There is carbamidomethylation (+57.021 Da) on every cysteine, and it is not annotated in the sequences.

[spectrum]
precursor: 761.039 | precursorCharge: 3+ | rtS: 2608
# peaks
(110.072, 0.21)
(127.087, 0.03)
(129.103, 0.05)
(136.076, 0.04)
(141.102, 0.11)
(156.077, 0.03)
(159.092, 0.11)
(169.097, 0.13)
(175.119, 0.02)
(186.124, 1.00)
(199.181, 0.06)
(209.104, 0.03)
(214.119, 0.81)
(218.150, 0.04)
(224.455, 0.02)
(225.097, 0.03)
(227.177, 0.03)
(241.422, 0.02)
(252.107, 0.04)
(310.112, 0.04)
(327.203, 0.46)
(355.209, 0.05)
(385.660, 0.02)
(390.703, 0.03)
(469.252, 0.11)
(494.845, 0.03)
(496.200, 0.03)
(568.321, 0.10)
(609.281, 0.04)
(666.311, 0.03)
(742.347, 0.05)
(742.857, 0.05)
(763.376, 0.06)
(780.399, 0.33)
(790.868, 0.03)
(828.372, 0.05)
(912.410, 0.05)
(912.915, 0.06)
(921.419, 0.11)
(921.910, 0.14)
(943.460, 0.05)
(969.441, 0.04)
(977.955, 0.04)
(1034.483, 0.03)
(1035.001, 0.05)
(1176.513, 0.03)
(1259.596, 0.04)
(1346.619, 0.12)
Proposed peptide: NVIIWGN(+0.98)HSSTQYPDVNHAK
Estimated probability: 95%
PTMs: deamidation on N7
Molecular formula: C101H149N29O32
Theoretical neutral mass: 2280.0923 Da
Intensity explained: 84%
Bonds covered: 13 of 19
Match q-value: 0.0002
Protein match: Malate dehydrogenase, cytoplasmic (MDH1, P40925)
Organism: Homo sapiens
Measured neutral mass: 2280.095 Da
Order taken from the database: N1-V2, G6-N7, S10-Q12, P14-D15, A19-K20
Fragment matches: y2 (218.150) | y3 (355.209) | y4 (469.252) | y5 (568.321) | y7 (780.399) | y7++ (390.703) | y8 (943.460) | y11 (1259.596) | y12 (1346.619) | y13++ (742.347) | y15++ (828.372) | y16++ (921.419) | y17++ (977.955) | b2 (214.119) | b3 (327.203) | y1-H2O (129.103) | y7-NH3 (763.376) | y16-H2O++ (912.410) | y17-NH3++ (969.441) | b14-H2O++ (790.868) | a2 (186.124) | int II-CO (199.181) | int HA (209.104) | int HS (225.097) | int II (227.177) | int NH (252.107) | int GN(+0.98)H (310.112) | imm H (110.072) | imm Y (136.076) | imm W (159.092) | y16-H2O++ M+1 (912.915)

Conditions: Sample from Homo sapiens. Recorded for this sample: run type: fraction series; material: kidney cortex biopsy, pooled; fraction: gel slice 16. The digesting enzyme was trypsin. Instrument: Q Exactive HF.